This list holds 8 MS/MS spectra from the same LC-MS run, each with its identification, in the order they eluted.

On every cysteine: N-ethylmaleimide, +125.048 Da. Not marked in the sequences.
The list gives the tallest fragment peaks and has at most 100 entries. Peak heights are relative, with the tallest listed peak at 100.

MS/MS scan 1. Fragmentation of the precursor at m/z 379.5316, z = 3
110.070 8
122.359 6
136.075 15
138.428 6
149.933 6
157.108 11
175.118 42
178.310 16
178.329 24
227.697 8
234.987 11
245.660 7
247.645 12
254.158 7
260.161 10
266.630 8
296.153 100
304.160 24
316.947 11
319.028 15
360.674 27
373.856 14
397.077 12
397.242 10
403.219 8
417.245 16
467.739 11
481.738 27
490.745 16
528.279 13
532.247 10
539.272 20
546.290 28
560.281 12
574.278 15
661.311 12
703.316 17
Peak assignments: 136.075 -> imm(Y), 157.108 -> b2^2, 175.118 -> y1, 296.153 -> b4^2, 304.160 -> y2, 360.674 -> b5^2, 373.856 -> precursor-17^3, 417.245 -> y3, 481.738 -> b7^2, 490.745 -> y7^2, 528.279 -> y4-18, 546.290 -> y4, 574.278 -> b4-17, 661.311 -> y5, 703.316 -> b5-17
Best candidate: RRYDEIER
Match confidence: secure
Share of listed intensity explained: 61%

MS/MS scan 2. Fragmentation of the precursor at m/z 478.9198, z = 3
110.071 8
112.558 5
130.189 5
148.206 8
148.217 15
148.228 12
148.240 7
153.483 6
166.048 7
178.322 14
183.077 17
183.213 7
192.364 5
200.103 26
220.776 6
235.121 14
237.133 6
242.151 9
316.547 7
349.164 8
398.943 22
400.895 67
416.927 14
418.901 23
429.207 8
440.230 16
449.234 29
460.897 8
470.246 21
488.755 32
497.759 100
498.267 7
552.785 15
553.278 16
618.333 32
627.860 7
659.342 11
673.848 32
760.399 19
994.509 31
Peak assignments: 110.071 -> imm(H), 183.077 -> b2-17, 200.103 -> b2, 235.121 -> int(PH), 242.151 -> int(QL), 440.230 -> y8-18^2, 449.234 -> y8^2, 488.755 -> y9-18^2, 497.759 -> y9^2, 552.785 -> y10-18^2, 553.278 -> y10-17^2, 618.333 -> y11^2, 659.342 -> y6, 673.848 -> y12-17^2, 760.399 -> y7, 994.509 -> y9
Best candidate: AQLQPHTSQTAPR
Match confidence: probable
Share of listed intensity explained: 58%
From protein: tRNA-splicing endonuclease subunit Sen2 (FGENESH: predicted gene_1.336, A0A0K3C7M2)

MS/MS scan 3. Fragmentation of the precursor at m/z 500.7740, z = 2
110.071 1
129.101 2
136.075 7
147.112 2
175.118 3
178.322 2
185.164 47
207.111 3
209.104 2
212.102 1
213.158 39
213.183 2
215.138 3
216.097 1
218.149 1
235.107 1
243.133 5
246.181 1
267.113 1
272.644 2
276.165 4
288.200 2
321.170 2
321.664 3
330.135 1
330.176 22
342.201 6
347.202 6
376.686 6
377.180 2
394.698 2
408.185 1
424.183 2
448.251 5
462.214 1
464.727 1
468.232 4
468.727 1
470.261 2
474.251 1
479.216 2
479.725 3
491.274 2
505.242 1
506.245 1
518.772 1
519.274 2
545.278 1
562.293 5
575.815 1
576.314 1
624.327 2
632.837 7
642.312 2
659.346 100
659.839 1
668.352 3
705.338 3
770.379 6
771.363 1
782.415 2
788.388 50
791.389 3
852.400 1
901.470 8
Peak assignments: 175.118 -> y1, 185.164 -> a2, 212.102 -> int(PN), 213.158 -> b2, 215.138 -> int(LE-28), 216.097 -> int(NT), 243.133 -> int(LE), 272.644 -> y5-18^2, 276.165 -> y2, 321.170 -> y6-18^2, 321.664 -> y6-17^2, 330.176 -> y6^2, 342.201 -> b3, 347.202 -> y3, 394.698 -> y7^2, 448.251 -> y4, 562.293 -> y5, 642.312 -> y6-17, 659.346 -> y6, 770.379 -> y7-18, 771.363 -> y7-17, 788.388 -> y7, 901.470 -> y8
Best candidate: VLEPNTATR
Match confidence: secure
Share of listed intensity explained: 79%

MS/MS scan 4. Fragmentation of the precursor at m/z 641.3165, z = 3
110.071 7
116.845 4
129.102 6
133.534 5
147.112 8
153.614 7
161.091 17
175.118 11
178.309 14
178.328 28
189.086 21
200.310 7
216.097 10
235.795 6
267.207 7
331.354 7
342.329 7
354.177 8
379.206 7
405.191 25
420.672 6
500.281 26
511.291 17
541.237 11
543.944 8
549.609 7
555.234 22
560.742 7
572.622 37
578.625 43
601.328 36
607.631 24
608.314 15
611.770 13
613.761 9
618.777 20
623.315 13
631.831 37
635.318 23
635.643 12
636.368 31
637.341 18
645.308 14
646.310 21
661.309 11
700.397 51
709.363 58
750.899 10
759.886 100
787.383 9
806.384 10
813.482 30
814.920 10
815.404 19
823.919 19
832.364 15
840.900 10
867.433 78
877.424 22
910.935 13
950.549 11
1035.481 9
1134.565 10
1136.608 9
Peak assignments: 110.071 -> imm(H), 161.091 -> a2, 175.118 -> y1, 189.086 -> b2, 216.097 -> int(SQ), 500.281 -> y4, 511.291 -> y9^2, 549.609 -> y15^3, 555.234 -> b11^2, 578.625 -> y16^3, 601.328 -> y5, 607.631 -> y17^3, 611.770 -> b12^2, 635.318 -> precursor-18^3, 635.643 -> precursor-17^3, 637.341 -> y11^2, 661.309 -> b13^2, 700.397 -> y6, 709.363 -> y13^2, 759.886 -> y14^2, 813.482 -> y7, 814.920 -> y15-18^2, 815.404 -> y15-17^2, 823.919 -> y15^2, 867.433 -> y16^2, 910.935 -> y17^2, 950.549 -> y8, 1136.608 -> y10
Best candidate: TSSQTGSHDAHLVTPVER
Match confidence: secure
Share of listed intensity explained: 60%
From protein: Alpha/Beta hydrolase fold (FGENESH: predicted gene_6.510, A0A0K3CGK4)

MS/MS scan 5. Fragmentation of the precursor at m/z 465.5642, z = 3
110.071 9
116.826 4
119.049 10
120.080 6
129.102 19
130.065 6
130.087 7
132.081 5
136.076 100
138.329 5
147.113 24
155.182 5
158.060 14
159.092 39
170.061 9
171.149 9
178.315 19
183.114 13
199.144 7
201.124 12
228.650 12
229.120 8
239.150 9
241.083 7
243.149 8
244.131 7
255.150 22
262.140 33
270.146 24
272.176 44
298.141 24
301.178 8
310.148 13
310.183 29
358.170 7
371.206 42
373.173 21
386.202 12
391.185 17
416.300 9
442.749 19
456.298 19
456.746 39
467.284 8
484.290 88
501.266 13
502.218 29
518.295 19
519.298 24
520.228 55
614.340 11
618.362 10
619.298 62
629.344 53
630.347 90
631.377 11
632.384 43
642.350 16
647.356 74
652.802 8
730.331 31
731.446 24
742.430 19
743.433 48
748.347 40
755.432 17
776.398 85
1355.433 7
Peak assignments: 120.080 -> b2-17^2, 129.102 -> y1-18, 130.087 -> y1-17, 136.076 -> imm(Y), 147.113 -> y1, 201.124 -> int(DI-28), 229.120 -> int(DI), 239.150 -> b2-17, 244.131 -> y2-18, 262.140 -> y2, 371.206 -> b3, 373.173 -> y3-18, 391.185 -> y3, 456.298 -> a4, 484.290 -> b4, 502.218 -> y4-18, 520.228 -> y4, 619.298 -> y5, 629.344 -> b5-18, 647.356 -> b5, 730.331 -> y6-18, 748.347 -> y6, 776.398 -> b6
Best candidate: VRDIYEVEEDK
Match confidence: secure
Share of listed intensity explained: 51%

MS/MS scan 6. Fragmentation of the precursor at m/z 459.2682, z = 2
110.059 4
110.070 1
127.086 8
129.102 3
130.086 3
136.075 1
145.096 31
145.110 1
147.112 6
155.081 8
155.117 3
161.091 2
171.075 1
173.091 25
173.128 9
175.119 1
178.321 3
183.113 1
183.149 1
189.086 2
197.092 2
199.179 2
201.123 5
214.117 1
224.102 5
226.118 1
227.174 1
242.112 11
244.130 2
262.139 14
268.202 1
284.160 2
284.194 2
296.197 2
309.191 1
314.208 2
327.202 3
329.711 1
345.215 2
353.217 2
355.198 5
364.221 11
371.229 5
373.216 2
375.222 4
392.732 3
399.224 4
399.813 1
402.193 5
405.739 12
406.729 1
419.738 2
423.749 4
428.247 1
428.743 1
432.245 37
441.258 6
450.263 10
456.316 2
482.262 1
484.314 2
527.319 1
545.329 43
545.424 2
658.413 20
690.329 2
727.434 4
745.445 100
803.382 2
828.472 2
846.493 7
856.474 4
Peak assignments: 129.102 -> y1-18, 130.086 -> y1-17, 145.096 -> a2, 147.112 -> y1, 155.081 -> b2-18, 161.091 -> int(TS-28), 171.075 -> int(TS-18), 173.091 -> b2, 173.128 -> int(SL-28), 183.113 -> int(SL-18), 189.086 -> int(TS), 199.179 -> int(LL-28), 201.123 -> int(SL), 227.174 -> int(LL), 242.112 -> b3-18, 244.130 -> y2-18, 262.139 -> y2, 284.194 -> int(LLG), 296.197 -> int(SLL-18), 314.208 -> int(SLL), 329.711 -> y6^2, 355.198 -> b4-18, 364.221 -> y7-18^2, 371.229 -> int(SLLG), 375.222 -> y3, 399.224 -> int(LGID), 423.749 -> y8^2, 432.245 -> y4, 450.263 -> precursor-18^2, 527.319 -> y5-18, 545.329 -> y5, 658.413 -> y6, 727.434 -> y7-18, 745.445 -> y7, 846.493 -> y8
Best candidate: ATSLLGIDK
Match confidence: secure
Share of listed intensity explained: 80%

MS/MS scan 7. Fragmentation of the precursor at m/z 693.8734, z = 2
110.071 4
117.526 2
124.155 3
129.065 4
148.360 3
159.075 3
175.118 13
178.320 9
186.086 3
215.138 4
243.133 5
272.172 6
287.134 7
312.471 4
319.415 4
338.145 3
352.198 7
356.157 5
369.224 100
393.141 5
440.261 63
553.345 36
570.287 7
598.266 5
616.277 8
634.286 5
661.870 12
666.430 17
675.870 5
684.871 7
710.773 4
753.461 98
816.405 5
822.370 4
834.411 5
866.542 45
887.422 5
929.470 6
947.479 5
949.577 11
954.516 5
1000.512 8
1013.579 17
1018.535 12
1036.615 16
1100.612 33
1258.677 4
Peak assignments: 129.065 -> b2, 159.075 -> int(GT), 175.118 -> y1, 186.086 -> b3, 272.172 -> y2, 287.134 -> b4, 352.198 -> y3-17, 356.157 -> b5-18, 369.224 -> y3, 393.141 -> int(GTSM[Oxidation]), 440.261 -> y4, 553.345 -> y5, 570.287 -> b7-64, 616.277 -> b7-18, 634.286 -> b7, 661.870 -> precursor-64^2, 666.430 -> y6, 684.871 -> precursor-18^2, 753.461 -> y7, 866.542 -> y8, 929.470 -> b10-18, 947.479 -> b10, 949.577 -> y9-64, 954.516 -> b11-64, 1000.512 -> b11-18, 1013.579 -> y9, 1036.615 -> y10-64, 1100.612 -> y10, 1258.677 -> y12
Best candidate: GAGTSM[Oxidation]ISLIAPPR
Match confidence: secure
Share of listed intensity explained: 87%

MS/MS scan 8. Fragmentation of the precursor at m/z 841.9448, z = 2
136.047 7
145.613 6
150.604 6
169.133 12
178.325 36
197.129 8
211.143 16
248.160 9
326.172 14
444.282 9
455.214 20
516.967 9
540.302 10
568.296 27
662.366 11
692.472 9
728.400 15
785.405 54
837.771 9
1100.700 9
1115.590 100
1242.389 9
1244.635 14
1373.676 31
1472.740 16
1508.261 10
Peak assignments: 169.133 -> int(PV-28), 197.129 -> int(PV), 211.143 -> b2, 248.160 -> y2, 326.172 -> int(PVE), 455.214 -> int(PVEE), 540.302 -> a5, 568.296 -> b5, 662.366 -> y6, 785.405 -> y15^2, 1115.590 -> y11, 1244.635 -> y12, 1373.676 -> y13, 1472.740 -> y14
Best candidate: IPVEEPGEAVLTAETK
Match confidence: probable
Share of listed intensity explained: 72%

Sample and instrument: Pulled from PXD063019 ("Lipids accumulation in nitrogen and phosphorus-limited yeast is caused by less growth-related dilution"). Species listed for the study: Yarrowia lipolytica and Rhodotorula toruloides. Conditions of this sample: strain: IFO0880; material: cells; method: label-free data-dependent acquisition, Orbitrap Fusion Lumos. The proteins underwent trypsin digestion. Fragmentation was carried out by HCD.